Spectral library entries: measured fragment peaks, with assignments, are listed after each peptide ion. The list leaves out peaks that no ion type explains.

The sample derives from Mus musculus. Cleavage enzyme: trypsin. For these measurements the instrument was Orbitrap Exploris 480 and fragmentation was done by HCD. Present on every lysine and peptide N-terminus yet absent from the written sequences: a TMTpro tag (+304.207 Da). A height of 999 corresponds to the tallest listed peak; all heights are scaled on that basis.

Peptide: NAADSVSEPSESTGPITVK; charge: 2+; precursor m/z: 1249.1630
305.212 / 209 = cleaved tag;
391.261 / 76 = a1;
419.255 / 302 = b1;
451.318 / 999 = y1;
462.298 / 100 = a2;
490.294 / 228 = b2;
550.387 / 420 = y2;
561.330 / 327 = b3;
651.434 / 739 = y3;
676.357 / 832 = b4;
735.393 / 74 = a5;
763.389 / 487 = b5;
834.463 / 176 = a6;
844.446 / 130 = b6-H2O;
861.570 / 315 = y5;
862.458 / 442 = b6;
900.586 / 59 = y6-H2O;
918.592 / 285 = y6;
931.476 / 107 = b7-H2O;
949.488 / 343 = b7;
1019.640 / 174 = y7;
1050.537 / 57 = a8;
1060.518 / 261 = b8-H2O;
1078.531 / 682 = b8;
1106.670 / 134 = y8;
1322.750 / 98 = y10;
1391.665 / 58 = b11;
1392.660 / 74 = b11 isotope;
1419.800 / 362 = y11;
1420.802 / 477 = y11 isotope;
1635.875 / 61 = y13
Certainty: 0.99

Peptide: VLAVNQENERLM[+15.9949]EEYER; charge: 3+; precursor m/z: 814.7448
136.075 / 138 = Imm-Y;
158.092 / 76 = y1-NH3;
175.118 / 999 = y1;
287.134 / 77 = y2-NH3;
304.160 / 70 = y2;
305.213 / 102 = cleaved tag;
376.287 / 112 = a1;
404.281 / 308 = b1;
467.222 / 332 = y3;
517.366 / 190 = b2;
588.403 / 552 = b3;
596.264 / 259 = y4;
687.469 / 289 = b4;
725.306 / 122 = y5;
729.401 / 79 = b10++;
729.905 / 83 = b10++ isotope;
793.411 / 458 = parent-CH4SO+++;
801.513 / 101 = b5;
808.345 / 194 = y6-CH4SO;
921.429 / 169 = y7-CH4SO
Certainty: 0.99

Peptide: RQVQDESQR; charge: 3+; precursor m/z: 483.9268
158.092 / 129 = y1-NH3;
175.118 / 408 = y1;
216.097 / 49 = int. SQ;
231.160 / 50 = b1++;
286.150 / 41 = y2-NH3;
286.676 / 37 = b2-NH3++;
303.176 / 37 = y2;
372.197 / 36 = y3-H2O;
373.181 / 69 = y3-NH3;
390.208 / 999 = y3;
408.753 / 29 = b4++;
461.314 / 35 = b1;
466.266 / 129 = b5++;
501.240 / 49 = y4-H2O;
519.249 / 325 = y4;
530.786 / 62 = b6++;
572.345 / 130 = b2-NH3;
634.275 / 164 = y5;
671.414 / 29 = b3-NH3;
745.307 / 121 = y6-NH3;
762.334 / 150 = y6;
861.402 / 84 = y7;
971.452 / 32 = y8-H2O;
972.436 / 35 = y8-NH3;
989.461 / 117 = y8
Certainty: 0.99

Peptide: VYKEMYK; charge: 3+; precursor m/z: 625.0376
305.213 / 801 = cleaved tag;
376.287 / 369 = a1;
404.281 / 999 = b1;
451.318 / 724 = y1;
564.849 / 247 = b4++;
567.344 / 306 = b2;
614.381 / 659 = y2;
735.418 / 270 = y6++;
745.423 / 456 = y3;
874.463 / 399 = y4
Certainty: 0.99

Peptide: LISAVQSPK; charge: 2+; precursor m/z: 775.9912
305.213 / 497 = cleaved tag;
390.302 / 419 = a1;
418.297 / 900 = b1;
451.318 / 262 = y1;
531.381 / 433 = b2;
548.370 / 999 = y2;
618.411 / 387 = b3;
635.402 / 496 = y3;
671.437 / 210 = b4-H2O;
689.449 / 575 = b4;
746.433 / 150 = y4-NH3;
763.461 / 236 = y4;
788.519 / 381 = b5;
862.528 / 156 = y5;
916.576 / 241 = b6;
1003.608 / 300 = b7;
1020.600 / 187 = y7
Certainty: 0.99